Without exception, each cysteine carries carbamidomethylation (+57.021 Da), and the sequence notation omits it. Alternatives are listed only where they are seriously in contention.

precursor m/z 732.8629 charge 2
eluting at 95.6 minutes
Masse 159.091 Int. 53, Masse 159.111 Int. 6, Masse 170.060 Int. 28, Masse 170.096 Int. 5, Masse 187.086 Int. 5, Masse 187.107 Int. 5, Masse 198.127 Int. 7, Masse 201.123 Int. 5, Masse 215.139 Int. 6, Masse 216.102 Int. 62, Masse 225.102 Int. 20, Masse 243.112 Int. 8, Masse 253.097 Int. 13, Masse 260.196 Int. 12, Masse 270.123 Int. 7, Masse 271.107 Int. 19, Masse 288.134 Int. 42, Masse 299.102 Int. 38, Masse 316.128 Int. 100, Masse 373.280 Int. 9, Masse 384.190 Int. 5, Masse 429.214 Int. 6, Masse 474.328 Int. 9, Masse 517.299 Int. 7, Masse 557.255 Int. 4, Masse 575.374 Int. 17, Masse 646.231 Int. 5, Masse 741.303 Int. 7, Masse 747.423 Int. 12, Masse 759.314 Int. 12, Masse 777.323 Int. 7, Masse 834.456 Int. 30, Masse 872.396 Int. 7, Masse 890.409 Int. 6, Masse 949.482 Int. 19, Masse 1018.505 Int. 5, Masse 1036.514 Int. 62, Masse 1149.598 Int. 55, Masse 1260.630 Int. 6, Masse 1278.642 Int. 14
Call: WEISDSGDTTLLK
Assignment confidence: 0.99
Competing matches: none close
Theoretical neutral mass: 1463.7144 Da
Share of listed intensity explained: 62%
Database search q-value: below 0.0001
Protein: DNA-directed RNA polymerase subunit beta' (rpoC, Q5LMQ6)
Residues: 1259-1271
Taxon: Ruegeria pomeroyi
Residues whose order the peaks leave open: G7-D8, L12-K13
Annotation: b2 = 316.128, y10 = 1036.514, y11 = 1149.598, W immonium = 159.091, a2 = 288.134, y8 = 834.456, y9 = 949.482, y5 = 575.374, y12 = 1278.642, y7 = 747.423, y2 = 260.196, y3 = 373.280, y4 = 474.328, internal TL = 215.139, y12-H2O = 1260.630, b3 = 429.214, y10-H2O = 1018.505, internal IS = 201.123

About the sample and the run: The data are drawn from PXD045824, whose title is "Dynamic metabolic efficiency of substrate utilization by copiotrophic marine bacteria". Species in the dataset: Alteromonas macleodii and Ruegeria pomeroyi DSS-3. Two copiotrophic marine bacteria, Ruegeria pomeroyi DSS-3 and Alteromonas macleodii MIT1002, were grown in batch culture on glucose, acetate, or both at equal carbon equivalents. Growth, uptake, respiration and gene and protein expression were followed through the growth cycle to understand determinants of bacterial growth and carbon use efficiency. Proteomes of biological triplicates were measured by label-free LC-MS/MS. Cleavage enzyme: trypsin. Instrument | Orbitrap Fusion.